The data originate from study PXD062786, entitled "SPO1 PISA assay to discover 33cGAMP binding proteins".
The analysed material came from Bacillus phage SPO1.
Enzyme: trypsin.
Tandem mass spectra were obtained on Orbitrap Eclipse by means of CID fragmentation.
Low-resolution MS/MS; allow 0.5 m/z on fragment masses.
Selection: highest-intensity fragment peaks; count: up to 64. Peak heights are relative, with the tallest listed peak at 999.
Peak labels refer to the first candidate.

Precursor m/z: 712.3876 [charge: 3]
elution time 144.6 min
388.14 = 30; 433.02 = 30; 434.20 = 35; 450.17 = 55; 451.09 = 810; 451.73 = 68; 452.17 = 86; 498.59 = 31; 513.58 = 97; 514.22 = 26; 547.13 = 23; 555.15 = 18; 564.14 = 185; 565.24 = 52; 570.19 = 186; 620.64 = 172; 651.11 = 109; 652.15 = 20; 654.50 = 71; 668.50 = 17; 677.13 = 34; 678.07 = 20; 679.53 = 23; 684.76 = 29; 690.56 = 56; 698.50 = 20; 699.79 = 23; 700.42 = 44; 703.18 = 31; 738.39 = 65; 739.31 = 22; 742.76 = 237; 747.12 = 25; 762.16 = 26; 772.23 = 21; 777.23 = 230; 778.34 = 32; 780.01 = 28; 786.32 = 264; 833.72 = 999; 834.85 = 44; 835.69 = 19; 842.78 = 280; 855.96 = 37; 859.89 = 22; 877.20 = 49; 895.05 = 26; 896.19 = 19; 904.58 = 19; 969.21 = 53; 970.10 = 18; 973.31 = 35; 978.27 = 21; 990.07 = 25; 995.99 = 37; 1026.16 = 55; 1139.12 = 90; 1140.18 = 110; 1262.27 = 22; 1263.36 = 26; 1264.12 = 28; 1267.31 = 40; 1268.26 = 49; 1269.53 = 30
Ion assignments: y1 +K[TMTpro] at 451.09; y2 +L at 564.14; y3 +S at 651.11; y6++ +TDE at 498.59; b5 at 969.21; b6 +G at 1026.16; b6++ at 513.58; b7 +I at 1139.12; b7++ at 570.19; b8++ +T at 620.64; b10++ +DE at 742.76; b11++ +S at 786.32; y1-H2O at 433.02; y5-H2O at 877.20; b11-H2O++ at 777.23; b12++ or y12++ at 842.78; y2 isotope at 565.24; y3 isotope at 652.15; b5 isotope at 970.10
Rank 1: [TMTpro]-M[Oxidation]FEQLGITDESLK[TMTpro] [0.99]
Modified residues: a TMTpro tag on the N-terminus, oxidation on M1 and a TMTpro tag on K13
Molecular formula: C82[13C]14H157N17[15N]4O30S
Calculated mass: 2134.1477 Da
Mass error: -3.2 ppm
Backbone bonds with an ion: 7 of 12
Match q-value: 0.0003
Order not fixed by the main ion series: M1-L5, D9-E10